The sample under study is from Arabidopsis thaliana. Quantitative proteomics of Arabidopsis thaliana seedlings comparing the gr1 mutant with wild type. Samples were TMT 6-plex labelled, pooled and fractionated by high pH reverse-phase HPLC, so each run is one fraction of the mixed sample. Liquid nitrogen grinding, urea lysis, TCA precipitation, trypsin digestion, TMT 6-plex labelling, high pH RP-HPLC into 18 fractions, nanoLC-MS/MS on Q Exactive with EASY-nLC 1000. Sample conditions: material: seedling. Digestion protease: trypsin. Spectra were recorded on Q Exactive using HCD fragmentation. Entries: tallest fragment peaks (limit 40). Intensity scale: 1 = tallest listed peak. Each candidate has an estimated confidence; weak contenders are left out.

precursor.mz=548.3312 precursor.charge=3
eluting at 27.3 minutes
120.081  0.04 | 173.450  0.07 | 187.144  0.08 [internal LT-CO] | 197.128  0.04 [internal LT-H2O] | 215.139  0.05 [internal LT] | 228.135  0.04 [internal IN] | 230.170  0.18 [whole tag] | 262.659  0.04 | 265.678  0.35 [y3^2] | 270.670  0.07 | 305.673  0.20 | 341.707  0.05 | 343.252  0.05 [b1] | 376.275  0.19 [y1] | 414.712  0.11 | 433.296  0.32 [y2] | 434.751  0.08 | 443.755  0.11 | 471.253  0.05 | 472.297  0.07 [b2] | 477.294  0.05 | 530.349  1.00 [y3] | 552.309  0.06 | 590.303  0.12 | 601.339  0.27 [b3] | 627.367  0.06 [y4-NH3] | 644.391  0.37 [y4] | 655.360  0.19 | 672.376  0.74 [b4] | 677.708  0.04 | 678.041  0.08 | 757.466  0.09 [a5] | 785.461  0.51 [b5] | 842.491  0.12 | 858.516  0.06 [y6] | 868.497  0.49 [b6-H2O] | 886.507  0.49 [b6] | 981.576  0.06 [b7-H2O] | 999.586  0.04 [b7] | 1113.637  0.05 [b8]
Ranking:
1) (tmt)-LEEALTINPGK(tmt): 99%
Calculated mass: 1641.9707 Da | Precursor error: +0.6 ppm | Intensity explained: 79% | Cleavages seen: 10 of 10 | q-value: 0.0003 | Observed mass: 1641.972 Da